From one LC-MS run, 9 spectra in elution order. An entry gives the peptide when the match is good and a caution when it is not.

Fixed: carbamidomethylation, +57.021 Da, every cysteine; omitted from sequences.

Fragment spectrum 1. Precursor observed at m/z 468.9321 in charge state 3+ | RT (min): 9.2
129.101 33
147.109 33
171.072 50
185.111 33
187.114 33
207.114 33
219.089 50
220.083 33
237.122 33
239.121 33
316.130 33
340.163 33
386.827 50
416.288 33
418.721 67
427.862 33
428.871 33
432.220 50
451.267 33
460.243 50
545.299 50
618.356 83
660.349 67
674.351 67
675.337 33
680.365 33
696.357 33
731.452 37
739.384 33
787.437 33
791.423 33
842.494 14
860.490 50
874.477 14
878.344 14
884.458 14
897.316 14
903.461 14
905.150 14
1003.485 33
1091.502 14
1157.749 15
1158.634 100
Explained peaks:
mz,ion
618.356,y_5
731.452,y_6
860.490,y_7
432.220,b_4
545.299,b_5
674.351,b_6
787.437,b_7
842.494,y_7-H2O
Sequence: RSSTIELTDVKR
Confidence: good
Other candidates: n/a
Explained intensity: 24%
Neutral mass: 1403.774 Da
Residues the ladder does not order: R1-T4, T8-R12

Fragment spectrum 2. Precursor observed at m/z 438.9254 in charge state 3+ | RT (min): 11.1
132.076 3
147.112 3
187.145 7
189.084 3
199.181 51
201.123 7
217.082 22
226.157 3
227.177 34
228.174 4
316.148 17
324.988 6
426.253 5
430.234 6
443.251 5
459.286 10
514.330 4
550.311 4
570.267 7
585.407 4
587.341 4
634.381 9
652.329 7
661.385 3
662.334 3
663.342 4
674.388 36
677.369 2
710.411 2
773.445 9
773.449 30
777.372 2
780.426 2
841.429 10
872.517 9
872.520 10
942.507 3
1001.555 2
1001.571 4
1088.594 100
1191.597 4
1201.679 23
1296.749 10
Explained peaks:
mz,ion
147.112,y_1
459.286,y_4
587.341,y_5
674.388,y_6
773.449,y_7
872.520,y_8
1001.555,y_9
1088.594,y_10
1201.679,y_11
227.177,b_2
443.251,b_4
710.411,b_7-H2O
199.181,a_2
201.123,int(LS)
217.082,int(SE)
226.157,int(PK)
316.148,int(SEV)
Sequence: LLSEVVSQSPKK
Confidence: firm
Other candidates: n/a
Explained intensity: 73%
Neutral mass: 1313.754 Da
Residues the ladder does not order: S9-K11

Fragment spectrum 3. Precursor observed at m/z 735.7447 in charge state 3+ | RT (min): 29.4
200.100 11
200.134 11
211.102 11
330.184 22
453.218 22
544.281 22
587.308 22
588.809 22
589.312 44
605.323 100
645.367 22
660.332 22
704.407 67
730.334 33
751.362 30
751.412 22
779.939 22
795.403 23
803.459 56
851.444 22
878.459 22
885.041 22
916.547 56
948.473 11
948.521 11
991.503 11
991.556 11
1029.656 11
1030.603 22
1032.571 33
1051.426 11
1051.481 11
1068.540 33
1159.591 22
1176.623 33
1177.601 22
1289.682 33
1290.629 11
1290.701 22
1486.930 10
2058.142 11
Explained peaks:
mz,ion
605.323,y_7
704.407,y_8
803.459,y_9
916.547,y_10
751.362,b_8
1176.623,b_13
588.809,b_13^2+
1289.682,b_14
751.412,b_16^2+
587.308,y_7-H2O
Sequence: IGHGGTLDPLASGILVVGVGSGTK
Confidence: good
Other candidates: n/a
Explained intensity: 42%
Neutral mass: 2204.212 Da
Residues the ladder does not order: I1-D8, P9-G13, G18-K24

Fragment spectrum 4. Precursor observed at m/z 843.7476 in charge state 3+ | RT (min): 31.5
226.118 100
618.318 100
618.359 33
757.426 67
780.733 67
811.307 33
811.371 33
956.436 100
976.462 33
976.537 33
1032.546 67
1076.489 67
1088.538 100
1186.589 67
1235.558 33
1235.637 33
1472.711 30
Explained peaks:
mz,ion
618.318,y_5
1088.538,y_9
1235.637,y_10
956.436,b_9
Sequence: GCANHTITTPQLFNGLWTNDLR
Confidence: tentative
Other candidates: n/a
Neutral mass: 2528.221 Da

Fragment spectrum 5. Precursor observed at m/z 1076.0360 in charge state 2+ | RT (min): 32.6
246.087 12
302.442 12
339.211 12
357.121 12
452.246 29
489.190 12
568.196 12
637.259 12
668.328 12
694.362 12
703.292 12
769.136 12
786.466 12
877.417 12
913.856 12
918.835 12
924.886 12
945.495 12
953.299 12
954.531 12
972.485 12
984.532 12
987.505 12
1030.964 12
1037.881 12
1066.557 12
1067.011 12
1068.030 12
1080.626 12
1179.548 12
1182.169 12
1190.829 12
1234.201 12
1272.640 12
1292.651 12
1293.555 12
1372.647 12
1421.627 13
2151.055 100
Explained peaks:
mz,ion
452.246,y_4
1292.651,y_11
246.087,b_2
972.485,b_8
357.121,b_3-NH3
1067.011,parent-H2O^2+
2151.055,parent
Sequence: NMQDLKEILNEEELSFAK
Confidence: tentative
Other candidates: n/a
Neutral mass: 2150.057 Da

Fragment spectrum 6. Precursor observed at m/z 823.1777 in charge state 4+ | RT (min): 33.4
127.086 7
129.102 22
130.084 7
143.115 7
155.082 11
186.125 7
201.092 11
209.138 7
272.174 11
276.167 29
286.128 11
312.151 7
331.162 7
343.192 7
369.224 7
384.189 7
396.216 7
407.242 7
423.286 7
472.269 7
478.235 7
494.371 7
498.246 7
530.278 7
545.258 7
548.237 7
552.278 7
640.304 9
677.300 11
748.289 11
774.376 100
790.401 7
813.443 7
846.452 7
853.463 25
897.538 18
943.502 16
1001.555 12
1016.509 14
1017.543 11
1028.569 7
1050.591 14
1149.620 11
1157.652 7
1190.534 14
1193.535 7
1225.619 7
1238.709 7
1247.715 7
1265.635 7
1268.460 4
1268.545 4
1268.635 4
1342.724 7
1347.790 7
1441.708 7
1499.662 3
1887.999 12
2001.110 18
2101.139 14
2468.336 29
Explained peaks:
mz,ion
276.167,y_2
774.376,y_7
1190.534,y_11
1268.635,y_23^2+
853.463,b_7
1016.509,b_8
1887.999,b_16
2001.110,b_17
1050.591,b_18^2+
1342.724,b_24^2+
312.151,b_5-H2O^2+
209.138,a_2
384.189,int(PANT)
Sequence: HVFEQLVYPNLTHPLVLVPGMMPANTDTR
Confidence: good
Other candidates: n/a
Explained intensity: 38%
Neutral mass: 3288.682 Da
Residues the ladder does not order: H1-L6, P9-V16, P19-M22, P23-A24, N25-D27, T28-R29

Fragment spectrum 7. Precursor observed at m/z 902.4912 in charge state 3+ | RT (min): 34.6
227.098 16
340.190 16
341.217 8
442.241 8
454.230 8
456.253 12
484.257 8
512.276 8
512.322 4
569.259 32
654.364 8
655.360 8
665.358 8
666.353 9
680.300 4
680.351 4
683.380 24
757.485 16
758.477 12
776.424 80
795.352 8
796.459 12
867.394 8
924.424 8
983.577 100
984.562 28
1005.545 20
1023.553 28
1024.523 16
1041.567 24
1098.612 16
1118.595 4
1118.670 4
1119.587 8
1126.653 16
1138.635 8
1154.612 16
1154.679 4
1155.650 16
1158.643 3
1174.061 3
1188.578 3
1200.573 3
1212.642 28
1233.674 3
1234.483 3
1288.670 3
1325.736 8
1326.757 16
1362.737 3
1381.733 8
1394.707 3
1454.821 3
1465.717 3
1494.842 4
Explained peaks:
mz,ion
757.485,y_7
983.577,y_9
1098.612,y_10
1212.642,y_11
1325.736,y_12
776.424,y_14^2+
341.217,b_3
456.253,b_4
683.380,b_6
796.459,b_7
1041.567,b_10
654.364,y_12-H2O^2+
665.358,b_6-H2O
666.353,b_6-NH3
1023.553,b_10-H2O
1024.523,b_10-NH3
1233.674,b_12-H2O
1362.737,b_13-H2O
340.190,int(IPE)
454.230,int(PELN)
569.259,int(PELND)
Sequence: QLVDQVISTGIPELNDPEPISITVK
Confidence: good
Other candidates: n/a
Explained intensity: 62%
Neutral mass: 2704.452 Da
Residues the ladder does not order: Q1-V3, Q5-V6, S8-G10, P12-E13, P17-E18, P19-K25

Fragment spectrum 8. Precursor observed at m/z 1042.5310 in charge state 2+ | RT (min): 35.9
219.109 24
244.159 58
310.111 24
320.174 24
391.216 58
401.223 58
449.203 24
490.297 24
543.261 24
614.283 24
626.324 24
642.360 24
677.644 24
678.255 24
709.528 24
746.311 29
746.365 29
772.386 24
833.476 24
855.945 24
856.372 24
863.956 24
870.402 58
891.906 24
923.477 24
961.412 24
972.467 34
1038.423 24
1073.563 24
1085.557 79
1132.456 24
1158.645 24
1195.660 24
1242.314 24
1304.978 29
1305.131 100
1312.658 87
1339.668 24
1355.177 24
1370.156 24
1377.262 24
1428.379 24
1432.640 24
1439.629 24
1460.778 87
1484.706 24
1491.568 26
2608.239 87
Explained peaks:
mz,ion
972.467,y_9
1085.557,y_10
1312.658,y_12
863.956,y_16^2+
772.386,b_7
856.372,y_8-NH3
Sequence: IDEPGLFQVLVQADEGEPK
Confidence: tentative
Other candidates: n/a
Neutral mass: 2083.047 Da

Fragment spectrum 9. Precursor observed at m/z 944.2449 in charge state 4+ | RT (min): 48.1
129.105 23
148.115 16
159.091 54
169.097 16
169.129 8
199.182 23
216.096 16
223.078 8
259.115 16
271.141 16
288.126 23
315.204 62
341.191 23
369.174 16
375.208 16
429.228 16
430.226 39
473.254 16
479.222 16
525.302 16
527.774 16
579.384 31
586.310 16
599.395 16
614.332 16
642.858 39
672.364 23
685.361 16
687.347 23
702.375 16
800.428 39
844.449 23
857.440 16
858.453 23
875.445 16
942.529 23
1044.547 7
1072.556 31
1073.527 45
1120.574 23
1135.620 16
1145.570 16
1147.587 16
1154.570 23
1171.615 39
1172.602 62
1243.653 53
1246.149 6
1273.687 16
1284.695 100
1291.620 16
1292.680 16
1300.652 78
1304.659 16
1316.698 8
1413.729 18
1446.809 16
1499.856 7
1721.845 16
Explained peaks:
mz,ion
315.204,y_3
430.226,y_4
672.364,y_6
800.428,y_7
1073.527,y_10
1172.602,y_11
1243.653,y_12
1300.652,y_13
1413.729,y_14
687.347,b_6
857.440,b_8
1072.556,b_10
1171.615,b_11
1284.695,b_12
525.302,y_5-H2O
1154.570,b_11-NH3
1044.547,a_10
169.097,int(PA)
216.096,int(SQ)
271.141,int(AAQ)
159.091,imm. W
Sequence: FPNQTVGISQVLWGSIGFTVGATLGAVMAAQEIDPAK
Confidence: good
Other candidates: n/a
Explained intensity: 54%
Neutral mass: 3772.950 Da
Residues the ladder does not order: F1-V6, G7-I8, S9-Q10, W13-T23, M28-A30, E32-I33, P35-K37

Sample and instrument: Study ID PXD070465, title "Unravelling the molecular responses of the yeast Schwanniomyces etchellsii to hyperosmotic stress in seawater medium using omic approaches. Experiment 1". Recorded for this sample: organism: Schwanniomyces etchellsii; strain: CECT 11406; material: yeast cells. The protein sample was treated with trypsin for digestion. Acquisition was done on TripleTOF 6600+.